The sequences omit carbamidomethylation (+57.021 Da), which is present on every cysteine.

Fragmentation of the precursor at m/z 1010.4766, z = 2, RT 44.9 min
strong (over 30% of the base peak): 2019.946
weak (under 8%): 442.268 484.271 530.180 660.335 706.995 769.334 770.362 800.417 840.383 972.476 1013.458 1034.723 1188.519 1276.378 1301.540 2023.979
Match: SKLAEMATNAYAGESASYR
Est. probability: 60%
Assignments:
769.334: y_7
840.383: y_8
1188.519: y_11
660.335: b_6
2019.946: p

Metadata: Sample origin: Flavobacterium johnsoniae. For digestion, trypsin was used. The instrument used was timsTOF Pro.